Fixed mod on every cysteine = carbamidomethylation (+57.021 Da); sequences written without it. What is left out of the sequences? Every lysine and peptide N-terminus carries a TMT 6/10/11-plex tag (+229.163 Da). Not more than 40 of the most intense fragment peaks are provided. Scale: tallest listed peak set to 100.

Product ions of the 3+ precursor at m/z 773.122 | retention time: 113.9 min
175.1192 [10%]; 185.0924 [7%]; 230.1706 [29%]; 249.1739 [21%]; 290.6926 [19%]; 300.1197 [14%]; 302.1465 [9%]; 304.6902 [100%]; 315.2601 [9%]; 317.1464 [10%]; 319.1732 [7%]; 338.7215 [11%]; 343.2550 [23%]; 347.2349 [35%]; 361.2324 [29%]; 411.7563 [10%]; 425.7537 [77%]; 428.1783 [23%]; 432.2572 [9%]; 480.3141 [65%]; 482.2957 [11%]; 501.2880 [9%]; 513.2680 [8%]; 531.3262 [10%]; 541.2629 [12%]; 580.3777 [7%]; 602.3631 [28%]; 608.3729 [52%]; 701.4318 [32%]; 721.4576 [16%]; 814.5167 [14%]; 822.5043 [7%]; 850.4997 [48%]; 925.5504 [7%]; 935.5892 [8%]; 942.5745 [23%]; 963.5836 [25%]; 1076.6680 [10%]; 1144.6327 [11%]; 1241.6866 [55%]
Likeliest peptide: IHQIELIPSDQLVAVISGR
Posterior probability: 99%
PTMs: only the fixed ones | Molecular formula: C101[13C]4H178N27[15N]O30 | Calculated monoisotopic mass: 2316.3368 Da | Share of listed intensity explained: 86% | Backbone bonds with an ion: 16 of 18 | From protein: Serine/threonine-protein kinase MRCK alpha (Cdc42bpa, Q3UU96) | Protein positions: 1255-1273 | Species: Mus musculus | Neutral mass: 2316.344 Da | Residues whose order the peaks leave open: S9-D10, S17-G18
Peaks accounted for: 175.1192 y(1)+, 185.0924 PS internal, 230.1706 tag ion, 300.1197 PSD internal, 302.1465 y(3)-NH3+, 304.6902 b(3)++, 315.2601 a(1)+, 319.1732 y(3)+, 343.2550 b(1)+, 361.2324 b(4)++, 425.7537 b(5)++, 428.1783 PSDQ internal, 432.2572 y(4)+, 480.3141 b(2)+, 482.2957 b(6)++, 531.3262 y(5)+, 541.2629 PSDQL internal, 580.3777 a(3)+, 602.3631 y(6)+, 608.3729 b(3)+, 701.4318 y(7)+, 721.4576 b(4)+, 814.5167 y(8)+, 822.5043 a(5)+, 850.4997 b(5)+, 925.5504 y(9)-NH3+, 935.5892 a(6)+, 942.5745 y(9)+, 963.5836 b(6)+, 1076.6680 b(7)+, 1144.6327 y(11)+, 1241.6866 y(12)+

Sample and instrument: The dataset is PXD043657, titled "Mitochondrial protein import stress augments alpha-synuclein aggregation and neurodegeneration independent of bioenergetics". The sample derives from Mus musculus. The sample: material: spinal cord, Triton X-100 insoluble fraction; extract: 0.5% Triton X-100 insoluble fraction. enzyme=trypsin. Recorded on Orbitrap Fusion Lumos.